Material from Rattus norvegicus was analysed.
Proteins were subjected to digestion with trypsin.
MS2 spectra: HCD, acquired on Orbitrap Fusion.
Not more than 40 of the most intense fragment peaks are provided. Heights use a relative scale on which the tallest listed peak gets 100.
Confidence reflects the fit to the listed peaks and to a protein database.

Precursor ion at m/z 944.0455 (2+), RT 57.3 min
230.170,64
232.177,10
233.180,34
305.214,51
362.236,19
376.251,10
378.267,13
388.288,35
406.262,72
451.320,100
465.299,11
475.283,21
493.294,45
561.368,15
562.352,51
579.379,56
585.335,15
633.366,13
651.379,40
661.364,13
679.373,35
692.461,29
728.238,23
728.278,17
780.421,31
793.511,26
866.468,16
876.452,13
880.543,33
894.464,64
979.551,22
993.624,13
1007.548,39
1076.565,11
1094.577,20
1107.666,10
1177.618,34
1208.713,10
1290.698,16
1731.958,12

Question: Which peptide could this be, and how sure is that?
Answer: (+304.21)-TSWTNLSTIQK(+304.21)
Est. probability: 0.99

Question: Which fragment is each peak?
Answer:
ion	m/z
y1	451.320
b1	406.262
b5	894.464
y2	579.379
intact tag	305.214
y2-NH3	562.352
b2	493.294
a3	651.379
b6	1007.548
b3	679.373
b8-H2O	1177.618
y5	880.543
b4	780.421
y3	692.461
y4	793.511
a6	979.551
b2-H2O	475.283
b7	1094.577
b9-H2O	1290.698
a5	866.468
y2-H2O	561.368
b5-H2O	876.452
a1	378.267
b3-H2O	661.364
y6	993.624
b7-H2O	1076.565
a2	465.299
y7	1107.666
y8	1208.713